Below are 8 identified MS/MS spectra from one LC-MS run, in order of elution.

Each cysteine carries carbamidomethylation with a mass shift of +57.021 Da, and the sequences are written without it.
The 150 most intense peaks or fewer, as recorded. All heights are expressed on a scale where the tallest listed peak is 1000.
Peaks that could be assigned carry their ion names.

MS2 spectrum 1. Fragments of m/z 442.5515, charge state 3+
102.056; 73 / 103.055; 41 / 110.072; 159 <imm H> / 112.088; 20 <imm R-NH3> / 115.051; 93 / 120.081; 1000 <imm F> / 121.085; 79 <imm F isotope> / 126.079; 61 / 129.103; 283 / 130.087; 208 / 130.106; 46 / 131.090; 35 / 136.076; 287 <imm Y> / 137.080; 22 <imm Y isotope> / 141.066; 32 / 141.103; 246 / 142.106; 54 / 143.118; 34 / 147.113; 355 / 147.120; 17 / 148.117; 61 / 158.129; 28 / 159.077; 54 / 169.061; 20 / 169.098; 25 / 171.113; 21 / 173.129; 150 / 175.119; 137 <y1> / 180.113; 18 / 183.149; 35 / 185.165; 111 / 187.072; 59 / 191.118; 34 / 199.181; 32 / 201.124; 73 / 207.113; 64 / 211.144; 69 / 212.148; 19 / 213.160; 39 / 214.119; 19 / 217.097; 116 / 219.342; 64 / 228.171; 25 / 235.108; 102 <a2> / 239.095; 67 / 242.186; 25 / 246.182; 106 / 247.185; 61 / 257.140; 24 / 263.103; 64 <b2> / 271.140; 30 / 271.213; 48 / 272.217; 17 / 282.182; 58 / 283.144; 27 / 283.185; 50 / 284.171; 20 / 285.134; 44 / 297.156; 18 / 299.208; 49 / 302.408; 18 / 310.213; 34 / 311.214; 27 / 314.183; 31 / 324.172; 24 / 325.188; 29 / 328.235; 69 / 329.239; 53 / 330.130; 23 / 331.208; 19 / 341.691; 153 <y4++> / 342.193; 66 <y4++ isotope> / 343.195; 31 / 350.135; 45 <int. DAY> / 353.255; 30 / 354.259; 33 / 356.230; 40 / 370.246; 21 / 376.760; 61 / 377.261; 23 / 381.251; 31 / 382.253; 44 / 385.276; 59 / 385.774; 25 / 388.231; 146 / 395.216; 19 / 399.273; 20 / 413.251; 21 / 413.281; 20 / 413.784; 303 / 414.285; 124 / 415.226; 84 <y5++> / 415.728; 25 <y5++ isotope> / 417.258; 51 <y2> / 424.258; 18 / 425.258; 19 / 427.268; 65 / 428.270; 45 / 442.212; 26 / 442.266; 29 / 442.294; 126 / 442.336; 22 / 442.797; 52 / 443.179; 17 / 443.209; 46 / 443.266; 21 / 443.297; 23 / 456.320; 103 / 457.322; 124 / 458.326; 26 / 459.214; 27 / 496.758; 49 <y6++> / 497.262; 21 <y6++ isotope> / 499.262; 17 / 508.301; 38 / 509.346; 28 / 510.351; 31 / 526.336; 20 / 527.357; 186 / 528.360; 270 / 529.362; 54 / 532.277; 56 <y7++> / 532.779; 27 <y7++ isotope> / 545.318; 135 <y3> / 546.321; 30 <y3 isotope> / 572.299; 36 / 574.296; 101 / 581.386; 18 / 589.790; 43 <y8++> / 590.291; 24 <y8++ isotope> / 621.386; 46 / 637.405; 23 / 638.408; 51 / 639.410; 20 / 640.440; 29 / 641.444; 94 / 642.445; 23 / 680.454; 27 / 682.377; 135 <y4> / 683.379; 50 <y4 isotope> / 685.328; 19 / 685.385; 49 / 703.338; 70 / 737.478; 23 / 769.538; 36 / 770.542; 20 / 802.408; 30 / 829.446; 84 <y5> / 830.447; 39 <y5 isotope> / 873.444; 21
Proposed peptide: FDAYFHQK(gg)R [firm]

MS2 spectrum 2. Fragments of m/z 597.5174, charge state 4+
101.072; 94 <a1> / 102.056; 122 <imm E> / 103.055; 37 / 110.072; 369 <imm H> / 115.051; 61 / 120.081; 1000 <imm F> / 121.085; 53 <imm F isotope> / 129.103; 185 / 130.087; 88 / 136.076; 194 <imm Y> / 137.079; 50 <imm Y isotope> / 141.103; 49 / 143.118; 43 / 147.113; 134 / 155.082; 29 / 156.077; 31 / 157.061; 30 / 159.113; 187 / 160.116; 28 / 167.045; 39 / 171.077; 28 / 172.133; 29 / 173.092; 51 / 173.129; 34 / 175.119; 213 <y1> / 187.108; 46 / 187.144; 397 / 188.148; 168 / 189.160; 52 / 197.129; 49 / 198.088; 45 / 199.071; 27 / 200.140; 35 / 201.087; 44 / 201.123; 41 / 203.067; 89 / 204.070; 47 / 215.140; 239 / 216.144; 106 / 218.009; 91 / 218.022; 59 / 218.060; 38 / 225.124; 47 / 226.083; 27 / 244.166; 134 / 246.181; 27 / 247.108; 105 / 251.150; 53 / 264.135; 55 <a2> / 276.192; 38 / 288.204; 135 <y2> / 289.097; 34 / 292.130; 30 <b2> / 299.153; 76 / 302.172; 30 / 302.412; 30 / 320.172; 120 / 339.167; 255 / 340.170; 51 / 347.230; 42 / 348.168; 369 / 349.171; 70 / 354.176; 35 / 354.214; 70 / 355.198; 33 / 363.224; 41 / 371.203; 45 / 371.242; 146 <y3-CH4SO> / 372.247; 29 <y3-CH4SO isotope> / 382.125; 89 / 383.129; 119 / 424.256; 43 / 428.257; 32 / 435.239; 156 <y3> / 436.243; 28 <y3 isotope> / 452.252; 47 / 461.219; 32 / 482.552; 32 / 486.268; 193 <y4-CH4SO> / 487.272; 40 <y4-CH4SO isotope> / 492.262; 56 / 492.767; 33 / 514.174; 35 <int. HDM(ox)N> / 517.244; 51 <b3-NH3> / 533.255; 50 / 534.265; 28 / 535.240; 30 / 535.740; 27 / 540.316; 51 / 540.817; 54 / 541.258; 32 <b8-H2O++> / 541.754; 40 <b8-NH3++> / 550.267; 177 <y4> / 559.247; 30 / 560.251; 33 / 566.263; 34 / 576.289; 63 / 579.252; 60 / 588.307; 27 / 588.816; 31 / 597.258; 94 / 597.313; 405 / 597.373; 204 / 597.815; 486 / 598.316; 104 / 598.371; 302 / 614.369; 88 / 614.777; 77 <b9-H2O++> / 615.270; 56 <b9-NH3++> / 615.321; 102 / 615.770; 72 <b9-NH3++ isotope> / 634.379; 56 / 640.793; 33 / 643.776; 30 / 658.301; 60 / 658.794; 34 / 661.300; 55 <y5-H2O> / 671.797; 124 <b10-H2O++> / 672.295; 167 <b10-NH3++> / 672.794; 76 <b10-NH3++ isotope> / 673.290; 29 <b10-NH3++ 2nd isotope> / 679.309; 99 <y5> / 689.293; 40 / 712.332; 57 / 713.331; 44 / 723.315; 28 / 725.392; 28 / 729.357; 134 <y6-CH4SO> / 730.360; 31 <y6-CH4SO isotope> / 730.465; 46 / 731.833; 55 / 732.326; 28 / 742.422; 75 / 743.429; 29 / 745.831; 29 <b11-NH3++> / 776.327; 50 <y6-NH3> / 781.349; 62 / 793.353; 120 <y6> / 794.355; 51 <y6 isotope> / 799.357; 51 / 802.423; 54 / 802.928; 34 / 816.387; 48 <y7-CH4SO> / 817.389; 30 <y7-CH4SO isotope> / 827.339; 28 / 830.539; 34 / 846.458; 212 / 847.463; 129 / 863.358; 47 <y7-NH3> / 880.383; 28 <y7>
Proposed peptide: QYK(gg)EAIHDM(ox)NFSNEDM(ox)IR [good]

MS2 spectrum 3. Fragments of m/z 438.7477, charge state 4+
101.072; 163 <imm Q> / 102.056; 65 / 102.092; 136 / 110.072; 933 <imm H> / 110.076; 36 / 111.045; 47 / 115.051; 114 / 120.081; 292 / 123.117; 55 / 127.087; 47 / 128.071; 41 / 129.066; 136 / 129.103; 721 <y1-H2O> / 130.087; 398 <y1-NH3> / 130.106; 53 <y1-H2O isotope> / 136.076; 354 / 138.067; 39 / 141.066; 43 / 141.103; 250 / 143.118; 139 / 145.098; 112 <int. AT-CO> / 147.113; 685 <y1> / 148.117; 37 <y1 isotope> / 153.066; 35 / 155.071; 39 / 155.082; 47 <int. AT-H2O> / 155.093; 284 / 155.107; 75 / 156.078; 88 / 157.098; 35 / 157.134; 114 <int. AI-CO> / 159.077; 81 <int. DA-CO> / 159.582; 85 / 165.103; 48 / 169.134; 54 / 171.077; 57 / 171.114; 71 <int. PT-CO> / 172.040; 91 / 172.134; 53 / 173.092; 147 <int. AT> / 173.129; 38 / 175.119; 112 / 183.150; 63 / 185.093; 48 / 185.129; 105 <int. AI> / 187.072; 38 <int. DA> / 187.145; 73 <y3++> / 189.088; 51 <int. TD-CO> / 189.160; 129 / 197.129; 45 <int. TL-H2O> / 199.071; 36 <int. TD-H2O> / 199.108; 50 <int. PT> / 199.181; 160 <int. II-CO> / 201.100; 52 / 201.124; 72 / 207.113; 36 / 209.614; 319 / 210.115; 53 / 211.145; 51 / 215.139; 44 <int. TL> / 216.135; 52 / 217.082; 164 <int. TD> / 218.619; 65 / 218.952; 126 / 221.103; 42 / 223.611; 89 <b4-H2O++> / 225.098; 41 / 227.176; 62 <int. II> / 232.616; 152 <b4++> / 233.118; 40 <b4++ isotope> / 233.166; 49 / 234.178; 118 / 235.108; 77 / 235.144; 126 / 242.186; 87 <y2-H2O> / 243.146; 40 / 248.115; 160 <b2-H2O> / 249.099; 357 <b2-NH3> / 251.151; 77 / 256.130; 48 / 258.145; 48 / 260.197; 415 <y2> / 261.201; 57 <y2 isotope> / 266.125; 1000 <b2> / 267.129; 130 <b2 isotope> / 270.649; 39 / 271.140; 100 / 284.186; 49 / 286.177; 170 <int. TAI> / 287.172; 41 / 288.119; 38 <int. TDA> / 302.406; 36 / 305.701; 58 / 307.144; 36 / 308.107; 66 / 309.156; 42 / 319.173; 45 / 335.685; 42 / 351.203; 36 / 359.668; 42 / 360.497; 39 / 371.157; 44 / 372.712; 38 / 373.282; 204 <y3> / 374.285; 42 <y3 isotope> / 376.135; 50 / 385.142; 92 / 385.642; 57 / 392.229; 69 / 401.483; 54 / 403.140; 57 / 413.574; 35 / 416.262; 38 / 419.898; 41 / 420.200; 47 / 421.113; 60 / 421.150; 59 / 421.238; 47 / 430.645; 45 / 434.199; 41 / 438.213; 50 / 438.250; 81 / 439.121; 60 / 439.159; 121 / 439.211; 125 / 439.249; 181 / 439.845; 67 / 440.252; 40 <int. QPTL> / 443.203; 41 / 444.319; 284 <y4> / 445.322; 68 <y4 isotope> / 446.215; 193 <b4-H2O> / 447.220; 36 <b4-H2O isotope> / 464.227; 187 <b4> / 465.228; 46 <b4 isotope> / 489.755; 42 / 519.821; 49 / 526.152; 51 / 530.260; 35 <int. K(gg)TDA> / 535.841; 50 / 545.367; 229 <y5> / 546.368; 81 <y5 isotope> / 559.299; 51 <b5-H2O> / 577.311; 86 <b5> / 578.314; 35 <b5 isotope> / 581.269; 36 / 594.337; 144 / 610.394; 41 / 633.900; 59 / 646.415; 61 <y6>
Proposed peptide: HQPTLK(gg)TDATTAIIK [firm]

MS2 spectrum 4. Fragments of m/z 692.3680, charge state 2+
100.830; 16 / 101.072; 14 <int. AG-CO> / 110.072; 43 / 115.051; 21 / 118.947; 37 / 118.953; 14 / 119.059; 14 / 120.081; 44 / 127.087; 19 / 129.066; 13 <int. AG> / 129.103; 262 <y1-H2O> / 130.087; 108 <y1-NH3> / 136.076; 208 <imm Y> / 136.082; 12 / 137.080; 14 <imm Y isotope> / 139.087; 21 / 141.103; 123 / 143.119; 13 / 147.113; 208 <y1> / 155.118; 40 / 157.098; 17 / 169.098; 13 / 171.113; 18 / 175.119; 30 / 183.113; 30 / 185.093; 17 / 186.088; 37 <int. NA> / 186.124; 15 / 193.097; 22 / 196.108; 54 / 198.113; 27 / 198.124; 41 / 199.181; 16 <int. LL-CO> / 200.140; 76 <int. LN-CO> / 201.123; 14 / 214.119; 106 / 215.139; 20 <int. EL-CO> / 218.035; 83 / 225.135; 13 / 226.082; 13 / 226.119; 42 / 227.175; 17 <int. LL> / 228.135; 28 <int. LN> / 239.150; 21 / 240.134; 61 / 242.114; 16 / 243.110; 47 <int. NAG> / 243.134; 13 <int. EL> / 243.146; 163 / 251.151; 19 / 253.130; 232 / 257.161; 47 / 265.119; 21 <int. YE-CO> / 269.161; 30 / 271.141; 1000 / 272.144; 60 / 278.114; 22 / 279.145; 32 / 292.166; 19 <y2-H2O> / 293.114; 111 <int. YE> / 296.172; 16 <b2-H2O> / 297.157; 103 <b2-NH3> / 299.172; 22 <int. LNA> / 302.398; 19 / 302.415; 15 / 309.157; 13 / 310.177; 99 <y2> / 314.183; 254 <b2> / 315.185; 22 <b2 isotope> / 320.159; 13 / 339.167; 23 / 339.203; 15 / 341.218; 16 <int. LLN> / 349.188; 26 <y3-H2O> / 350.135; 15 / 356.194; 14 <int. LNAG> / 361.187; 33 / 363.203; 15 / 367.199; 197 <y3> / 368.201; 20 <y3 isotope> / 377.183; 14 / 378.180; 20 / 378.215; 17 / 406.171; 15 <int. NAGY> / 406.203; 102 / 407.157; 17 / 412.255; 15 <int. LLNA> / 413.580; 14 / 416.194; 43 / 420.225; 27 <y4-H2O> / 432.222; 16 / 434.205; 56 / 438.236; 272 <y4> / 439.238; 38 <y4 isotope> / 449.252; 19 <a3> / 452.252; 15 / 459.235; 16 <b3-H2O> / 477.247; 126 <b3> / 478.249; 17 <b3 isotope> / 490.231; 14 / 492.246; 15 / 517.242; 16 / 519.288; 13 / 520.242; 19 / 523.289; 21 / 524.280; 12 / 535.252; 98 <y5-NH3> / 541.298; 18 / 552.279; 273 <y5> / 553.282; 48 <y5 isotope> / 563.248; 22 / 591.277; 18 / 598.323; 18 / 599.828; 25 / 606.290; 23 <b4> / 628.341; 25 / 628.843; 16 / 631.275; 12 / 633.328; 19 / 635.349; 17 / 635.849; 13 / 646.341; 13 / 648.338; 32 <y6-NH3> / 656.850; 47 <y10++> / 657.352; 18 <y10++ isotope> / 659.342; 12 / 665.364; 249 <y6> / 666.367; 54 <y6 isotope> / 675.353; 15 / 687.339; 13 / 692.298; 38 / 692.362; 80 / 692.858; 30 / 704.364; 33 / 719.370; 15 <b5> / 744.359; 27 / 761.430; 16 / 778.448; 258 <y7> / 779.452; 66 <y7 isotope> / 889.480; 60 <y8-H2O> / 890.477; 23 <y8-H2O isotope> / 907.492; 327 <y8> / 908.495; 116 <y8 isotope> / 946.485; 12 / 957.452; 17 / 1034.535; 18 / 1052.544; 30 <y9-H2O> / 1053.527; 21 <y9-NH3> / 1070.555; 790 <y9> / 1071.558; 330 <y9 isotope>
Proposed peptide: AK(gg)YELLNAGYK [firm]

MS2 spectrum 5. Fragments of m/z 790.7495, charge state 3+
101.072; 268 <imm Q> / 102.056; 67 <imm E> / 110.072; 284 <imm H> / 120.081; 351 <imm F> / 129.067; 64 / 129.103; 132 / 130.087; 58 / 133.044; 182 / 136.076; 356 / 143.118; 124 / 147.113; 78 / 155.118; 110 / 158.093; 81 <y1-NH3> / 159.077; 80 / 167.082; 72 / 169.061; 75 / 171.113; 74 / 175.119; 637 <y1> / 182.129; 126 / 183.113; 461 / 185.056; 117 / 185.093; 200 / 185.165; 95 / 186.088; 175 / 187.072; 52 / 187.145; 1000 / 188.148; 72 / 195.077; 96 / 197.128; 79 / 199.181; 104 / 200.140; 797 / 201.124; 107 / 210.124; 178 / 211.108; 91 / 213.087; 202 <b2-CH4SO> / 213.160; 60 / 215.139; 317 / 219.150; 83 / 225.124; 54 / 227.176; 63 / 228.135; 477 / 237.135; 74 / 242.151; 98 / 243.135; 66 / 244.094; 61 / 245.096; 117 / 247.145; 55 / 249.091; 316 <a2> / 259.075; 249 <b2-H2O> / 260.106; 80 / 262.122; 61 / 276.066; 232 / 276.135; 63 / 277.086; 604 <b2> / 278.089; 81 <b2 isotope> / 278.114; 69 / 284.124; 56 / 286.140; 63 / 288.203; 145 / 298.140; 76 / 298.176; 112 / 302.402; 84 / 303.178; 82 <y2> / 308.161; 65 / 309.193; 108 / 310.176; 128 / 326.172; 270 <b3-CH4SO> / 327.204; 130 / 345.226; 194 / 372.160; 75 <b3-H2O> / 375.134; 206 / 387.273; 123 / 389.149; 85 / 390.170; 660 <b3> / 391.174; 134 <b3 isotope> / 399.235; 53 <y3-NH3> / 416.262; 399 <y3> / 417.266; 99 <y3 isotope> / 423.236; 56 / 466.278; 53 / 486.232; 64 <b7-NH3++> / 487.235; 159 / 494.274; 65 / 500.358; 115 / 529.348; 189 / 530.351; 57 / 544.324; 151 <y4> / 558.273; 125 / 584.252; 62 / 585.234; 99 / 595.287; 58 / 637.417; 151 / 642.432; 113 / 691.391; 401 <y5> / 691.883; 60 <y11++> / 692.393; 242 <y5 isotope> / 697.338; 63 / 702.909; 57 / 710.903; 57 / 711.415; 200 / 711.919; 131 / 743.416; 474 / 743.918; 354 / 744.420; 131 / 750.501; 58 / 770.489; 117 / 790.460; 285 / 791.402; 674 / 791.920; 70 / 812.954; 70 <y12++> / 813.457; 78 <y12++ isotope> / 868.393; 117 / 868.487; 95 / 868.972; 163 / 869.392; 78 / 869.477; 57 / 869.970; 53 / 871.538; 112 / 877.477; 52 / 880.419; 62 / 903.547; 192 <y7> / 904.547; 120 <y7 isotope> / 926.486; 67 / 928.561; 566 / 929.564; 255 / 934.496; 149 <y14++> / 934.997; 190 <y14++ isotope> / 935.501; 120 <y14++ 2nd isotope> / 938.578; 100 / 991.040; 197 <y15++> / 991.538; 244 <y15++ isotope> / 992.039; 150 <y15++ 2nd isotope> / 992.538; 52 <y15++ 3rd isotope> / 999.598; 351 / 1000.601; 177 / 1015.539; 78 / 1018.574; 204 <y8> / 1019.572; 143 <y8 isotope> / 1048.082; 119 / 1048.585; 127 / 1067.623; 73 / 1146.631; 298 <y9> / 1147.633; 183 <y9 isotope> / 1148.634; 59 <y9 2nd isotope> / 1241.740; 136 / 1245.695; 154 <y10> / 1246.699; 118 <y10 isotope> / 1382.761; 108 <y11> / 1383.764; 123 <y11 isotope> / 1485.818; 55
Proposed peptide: M(ox)ELLDQK(gg)HVQDIVFQLQR [firm]

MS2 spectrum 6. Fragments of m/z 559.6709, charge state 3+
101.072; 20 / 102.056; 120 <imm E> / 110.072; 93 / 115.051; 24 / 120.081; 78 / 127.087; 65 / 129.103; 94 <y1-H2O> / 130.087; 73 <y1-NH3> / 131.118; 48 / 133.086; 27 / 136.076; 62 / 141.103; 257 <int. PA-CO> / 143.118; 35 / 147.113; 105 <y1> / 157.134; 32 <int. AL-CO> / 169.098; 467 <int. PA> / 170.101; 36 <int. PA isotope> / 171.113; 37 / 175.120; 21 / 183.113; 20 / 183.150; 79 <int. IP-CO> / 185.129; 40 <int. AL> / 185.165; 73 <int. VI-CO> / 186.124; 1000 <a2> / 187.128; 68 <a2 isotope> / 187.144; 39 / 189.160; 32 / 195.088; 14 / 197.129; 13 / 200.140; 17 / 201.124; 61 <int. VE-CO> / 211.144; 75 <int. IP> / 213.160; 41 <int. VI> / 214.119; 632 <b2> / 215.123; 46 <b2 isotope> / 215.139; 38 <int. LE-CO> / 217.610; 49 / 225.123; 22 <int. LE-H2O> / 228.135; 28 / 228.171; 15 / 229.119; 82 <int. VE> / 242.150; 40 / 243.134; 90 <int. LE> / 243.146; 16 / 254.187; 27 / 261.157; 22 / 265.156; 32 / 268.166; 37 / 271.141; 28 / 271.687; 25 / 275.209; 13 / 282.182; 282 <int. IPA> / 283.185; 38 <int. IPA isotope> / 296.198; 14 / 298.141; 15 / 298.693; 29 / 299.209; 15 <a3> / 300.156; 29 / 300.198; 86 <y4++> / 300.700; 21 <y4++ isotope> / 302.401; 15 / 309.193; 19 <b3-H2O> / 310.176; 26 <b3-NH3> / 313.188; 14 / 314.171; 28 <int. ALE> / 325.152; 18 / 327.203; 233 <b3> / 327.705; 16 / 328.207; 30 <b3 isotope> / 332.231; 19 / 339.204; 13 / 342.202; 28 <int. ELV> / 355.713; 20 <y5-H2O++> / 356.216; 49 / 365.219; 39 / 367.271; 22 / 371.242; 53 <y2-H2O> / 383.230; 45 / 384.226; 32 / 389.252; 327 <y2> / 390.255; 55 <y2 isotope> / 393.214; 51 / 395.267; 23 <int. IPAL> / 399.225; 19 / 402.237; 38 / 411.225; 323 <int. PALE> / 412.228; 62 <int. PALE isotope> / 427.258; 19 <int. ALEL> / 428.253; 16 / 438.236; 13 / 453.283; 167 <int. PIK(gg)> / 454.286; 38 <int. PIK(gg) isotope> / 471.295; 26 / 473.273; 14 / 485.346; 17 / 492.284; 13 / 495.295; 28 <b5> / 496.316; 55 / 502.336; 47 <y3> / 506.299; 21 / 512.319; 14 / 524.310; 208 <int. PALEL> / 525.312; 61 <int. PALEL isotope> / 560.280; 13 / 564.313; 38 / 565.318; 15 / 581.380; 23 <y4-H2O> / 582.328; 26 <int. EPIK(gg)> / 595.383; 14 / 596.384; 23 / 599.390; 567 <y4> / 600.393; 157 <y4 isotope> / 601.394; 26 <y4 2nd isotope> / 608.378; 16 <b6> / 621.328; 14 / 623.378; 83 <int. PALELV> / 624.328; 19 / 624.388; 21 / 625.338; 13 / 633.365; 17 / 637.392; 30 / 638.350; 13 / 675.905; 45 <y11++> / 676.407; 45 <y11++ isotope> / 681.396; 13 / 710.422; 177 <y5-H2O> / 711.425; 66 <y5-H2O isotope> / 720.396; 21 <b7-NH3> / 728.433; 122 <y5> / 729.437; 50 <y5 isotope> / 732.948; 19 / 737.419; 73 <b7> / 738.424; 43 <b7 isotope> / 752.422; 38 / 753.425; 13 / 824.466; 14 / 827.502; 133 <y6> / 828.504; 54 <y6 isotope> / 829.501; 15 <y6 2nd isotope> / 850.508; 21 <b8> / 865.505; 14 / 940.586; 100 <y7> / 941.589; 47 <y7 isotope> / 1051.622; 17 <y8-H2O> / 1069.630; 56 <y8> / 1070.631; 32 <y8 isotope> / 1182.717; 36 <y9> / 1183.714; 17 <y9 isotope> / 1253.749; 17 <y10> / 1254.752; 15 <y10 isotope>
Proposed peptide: NVIPALELVEPIK(gg)K [firm]

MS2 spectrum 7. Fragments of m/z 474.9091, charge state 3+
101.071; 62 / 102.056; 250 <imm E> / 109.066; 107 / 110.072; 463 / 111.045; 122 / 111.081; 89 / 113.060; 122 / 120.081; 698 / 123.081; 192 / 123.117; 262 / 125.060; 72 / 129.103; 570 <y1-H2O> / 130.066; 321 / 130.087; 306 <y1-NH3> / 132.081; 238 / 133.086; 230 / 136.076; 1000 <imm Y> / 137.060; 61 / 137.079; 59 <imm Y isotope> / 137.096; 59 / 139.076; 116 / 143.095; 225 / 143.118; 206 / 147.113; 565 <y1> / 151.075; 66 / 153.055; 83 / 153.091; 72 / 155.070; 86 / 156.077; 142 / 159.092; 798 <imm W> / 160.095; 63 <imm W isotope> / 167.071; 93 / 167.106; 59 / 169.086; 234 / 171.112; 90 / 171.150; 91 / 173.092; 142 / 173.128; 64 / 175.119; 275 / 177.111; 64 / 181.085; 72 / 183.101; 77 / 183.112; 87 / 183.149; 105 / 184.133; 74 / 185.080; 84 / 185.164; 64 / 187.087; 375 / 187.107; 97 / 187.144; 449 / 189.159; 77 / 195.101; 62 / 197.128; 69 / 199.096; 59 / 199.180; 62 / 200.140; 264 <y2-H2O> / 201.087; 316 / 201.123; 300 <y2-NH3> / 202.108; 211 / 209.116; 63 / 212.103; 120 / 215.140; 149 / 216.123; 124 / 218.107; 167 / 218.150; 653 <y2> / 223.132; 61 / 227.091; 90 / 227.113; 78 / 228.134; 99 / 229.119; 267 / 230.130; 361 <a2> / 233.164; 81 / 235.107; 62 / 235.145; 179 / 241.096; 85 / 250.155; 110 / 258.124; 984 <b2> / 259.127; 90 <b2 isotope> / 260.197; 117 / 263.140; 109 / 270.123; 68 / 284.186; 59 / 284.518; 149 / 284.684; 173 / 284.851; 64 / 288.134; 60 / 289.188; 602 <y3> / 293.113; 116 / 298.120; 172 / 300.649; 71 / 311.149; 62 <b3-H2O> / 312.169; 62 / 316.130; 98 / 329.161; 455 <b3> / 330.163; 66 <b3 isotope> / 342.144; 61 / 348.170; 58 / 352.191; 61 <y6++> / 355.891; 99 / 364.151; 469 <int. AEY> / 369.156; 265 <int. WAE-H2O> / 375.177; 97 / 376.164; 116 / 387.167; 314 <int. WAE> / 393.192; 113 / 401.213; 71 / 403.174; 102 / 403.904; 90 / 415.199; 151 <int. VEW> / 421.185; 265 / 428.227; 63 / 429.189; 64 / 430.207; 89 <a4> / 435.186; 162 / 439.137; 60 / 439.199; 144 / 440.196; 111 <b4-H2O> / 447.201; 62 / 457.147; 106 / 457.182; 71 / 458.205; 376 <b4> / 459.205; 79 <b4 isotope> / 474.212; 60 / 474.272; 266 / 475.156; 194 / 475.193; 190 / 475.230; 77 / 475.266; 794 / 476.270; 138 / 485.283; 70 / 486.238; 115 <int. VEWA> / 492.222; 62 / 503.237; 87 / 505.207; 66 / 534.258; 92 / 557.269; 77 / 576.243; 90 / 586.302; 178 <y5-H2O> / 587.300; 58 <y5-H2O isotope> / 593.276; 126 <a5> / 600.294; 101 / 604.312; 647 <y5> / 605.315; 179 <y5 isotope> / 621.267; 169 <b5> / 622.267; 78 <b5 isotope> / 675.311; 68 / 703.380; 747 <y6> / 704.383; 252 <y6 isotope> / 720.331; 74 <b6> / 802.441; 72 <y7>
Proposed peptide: AWAEYVVEWAAK [firm]

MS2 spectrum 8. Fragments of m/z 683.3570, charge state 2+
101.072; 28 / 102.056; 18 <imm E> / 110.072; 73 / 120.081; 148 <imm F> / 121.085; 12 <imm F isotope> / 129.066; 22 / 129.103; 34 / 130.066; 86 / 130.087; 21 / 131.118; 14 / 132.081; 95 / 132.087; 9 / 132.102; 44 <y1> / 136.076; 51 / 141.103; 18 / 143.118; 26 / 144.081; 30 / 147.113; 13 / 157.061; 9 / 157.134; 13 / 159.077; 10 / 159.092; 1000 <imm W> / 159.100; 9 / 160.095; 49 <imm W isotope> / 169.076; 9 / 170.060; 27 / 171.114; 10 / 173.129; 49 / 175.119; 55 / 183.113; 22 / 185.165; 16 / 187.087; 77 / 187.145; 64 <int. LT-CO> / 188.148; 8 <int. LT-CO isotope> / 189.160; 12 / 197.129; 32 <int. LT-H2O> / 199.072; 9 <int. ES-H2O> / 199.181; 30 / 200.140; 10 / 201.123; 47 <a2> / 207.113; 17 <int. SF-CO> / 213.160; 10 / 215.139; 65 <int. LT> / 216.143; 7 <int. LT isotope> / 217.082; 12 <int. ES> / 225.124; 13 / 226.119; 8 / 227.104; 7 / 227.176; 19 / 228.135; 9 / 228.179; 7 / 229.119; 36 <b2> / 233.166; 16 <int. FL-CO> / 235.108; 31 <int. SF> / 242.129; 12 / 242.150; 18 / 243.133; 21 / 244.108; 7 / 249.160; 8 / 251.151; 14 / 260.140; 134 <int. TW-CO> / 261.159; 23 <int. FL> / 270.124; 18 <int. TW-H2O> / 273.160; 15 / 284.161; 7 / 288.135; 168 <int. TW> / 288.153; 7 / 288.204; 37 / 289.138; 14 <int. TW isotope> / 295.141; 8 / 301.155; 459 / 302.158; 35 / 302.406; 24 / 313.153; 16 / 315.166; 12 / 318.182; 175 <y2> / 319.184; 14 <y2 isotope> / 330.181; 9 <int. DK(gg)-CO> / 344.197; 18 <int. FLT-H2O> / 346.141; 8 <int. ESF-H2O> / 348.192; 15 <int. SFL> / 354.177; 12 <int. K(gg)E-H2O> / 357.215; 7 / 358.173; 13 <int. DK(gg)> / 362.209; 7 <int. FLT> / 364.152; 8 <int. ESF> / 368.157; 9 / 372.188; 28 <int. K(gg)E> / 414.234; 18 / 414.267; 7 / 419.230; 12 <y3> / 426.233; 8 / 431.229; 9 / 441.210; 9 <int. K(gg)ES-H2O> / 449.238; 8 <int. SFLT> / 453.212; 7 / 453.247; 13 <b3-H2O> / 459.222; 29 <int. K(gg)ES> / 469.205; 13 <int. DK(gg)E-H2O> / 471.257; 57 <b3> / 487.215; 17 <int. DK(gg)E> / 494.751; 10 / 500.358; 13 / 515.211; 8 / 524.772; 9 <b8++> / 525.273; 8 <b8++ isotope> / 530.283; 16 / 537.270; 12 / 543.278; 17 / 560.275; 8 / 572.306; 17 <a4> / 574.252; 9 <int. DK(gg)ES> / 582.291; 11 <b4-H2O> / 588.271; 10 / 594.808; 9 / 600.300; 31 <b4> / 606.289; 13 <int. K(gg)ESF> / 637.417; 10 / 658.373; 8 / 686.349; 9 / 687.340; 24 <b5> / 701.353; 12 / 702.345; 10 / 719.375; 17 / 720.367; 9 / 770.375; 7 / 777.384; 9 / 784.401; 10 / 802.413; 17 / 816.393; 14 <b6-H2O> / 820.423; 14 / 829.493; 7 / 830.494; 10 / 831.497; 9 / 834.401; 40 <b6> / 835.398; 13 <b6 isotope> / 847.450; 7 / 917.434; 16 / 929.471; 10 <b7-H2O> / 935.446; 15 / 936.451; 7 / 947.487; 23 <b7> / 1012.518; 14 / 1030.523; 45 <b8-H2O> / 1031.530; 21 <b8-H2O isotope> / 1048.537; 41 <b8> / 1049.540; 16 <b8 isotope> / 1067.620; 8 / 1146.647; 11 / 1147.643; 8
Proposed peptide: LDK(gg)ESFLTWL [firm]

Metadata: Organism: Homo sapiens. Sample details: strain: U2OS; material: cells; treatment: MG132 (proteasome inhibitor); dose: 10 µM; time: 4 h; medium: DMEM with 10% fetal bovine serum; extract: diGly (K-ε-GG) antibody enrichment; fraction: pool P2. Proteolytic enzyme: trypsin. These are HCD spectra acquired on Q Exactive.